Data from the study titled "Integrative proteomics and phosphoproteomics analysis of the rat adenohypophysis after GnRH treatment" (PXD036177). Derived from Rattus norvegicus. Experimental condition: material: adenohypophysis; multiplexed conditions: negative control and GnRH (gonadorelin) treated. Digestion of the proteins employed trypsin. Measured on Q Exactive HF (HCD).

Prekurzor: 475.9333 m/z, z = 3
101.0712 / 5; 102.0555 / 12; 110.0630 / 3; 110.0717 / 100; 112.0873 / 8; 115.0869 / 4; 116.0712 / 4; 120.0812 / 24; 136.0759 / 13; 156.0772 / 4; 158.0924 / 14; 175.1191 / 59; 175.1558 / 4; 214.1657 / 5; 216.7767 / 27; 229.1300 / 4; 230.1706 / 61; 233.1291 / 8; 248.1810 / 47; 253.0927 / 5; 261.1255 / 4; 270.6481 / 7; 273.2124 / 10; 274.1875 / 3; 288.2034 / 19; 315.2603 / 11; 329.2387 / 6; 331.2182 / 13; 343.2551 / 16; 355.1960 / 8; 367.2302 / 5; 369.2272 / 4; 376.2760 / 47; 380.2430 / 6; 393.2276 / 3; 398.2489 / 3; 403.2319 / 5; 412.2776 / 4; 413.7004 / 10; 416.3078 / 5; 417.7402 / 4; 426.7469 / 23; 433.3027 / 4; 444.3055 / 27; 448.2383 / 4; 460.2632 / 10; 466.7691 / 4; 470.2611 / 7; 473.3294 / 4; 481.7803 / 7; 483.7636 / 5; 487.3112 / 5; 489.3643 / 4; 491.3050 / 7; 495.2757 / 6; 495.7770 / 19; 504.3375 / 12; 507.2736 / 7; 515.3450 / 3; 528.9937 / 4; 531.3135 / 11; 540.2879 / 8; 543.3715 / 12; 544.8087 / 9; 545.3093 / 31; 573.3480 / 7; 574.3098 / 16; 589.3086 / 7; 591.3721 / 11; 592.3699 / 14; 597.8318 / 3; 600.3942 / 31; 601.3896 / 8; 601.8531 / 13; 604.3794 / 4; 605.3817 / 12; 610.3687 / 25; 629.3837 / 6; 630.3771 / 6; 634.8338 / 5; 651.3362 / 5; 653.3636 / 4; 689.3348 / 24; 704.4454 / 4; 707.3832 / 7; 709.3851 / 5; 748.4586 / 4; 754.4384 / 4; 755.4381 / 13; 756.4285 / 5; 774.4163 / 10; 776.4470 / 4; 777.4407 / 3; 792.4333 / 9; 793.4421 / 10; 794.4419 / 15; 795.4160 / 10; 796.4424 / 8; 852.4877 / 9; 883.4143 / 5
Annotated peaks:
175.1191: y1
274.1875: y2
460.2632: y3
574.3098: y4
689.3348: y5
413.7004: y6++
883.4143: y7
331.2182: b1
444.3055: b2
543.3715: b3
600.3942: b4
369.2272: b5++
852.4877: b6
426.7469: b6++
483.7636: b7++
158.0924: y1-NH3
417.7402: b6-H2O++
416.3078: a2
470.2611: prec-NH3+++
110.0717: immonium H
112.0873: immonium R-NH3
230.1706: intact tag
What it could be:
* (tmt)-TLVGHDNWVR - 99%
Molecular formula: C61[13C]4H101N18[15N]O17; Share of listed intensity explained: 39%; Bonds covered: 9 of 9; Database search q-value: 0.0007; Protein match: Platelet-activating factor acetylhydrolase IB subunit alpha (Pafah1b1, P63004); Measured neutral mass: 1424.778 Da; Stretches of unproven order: none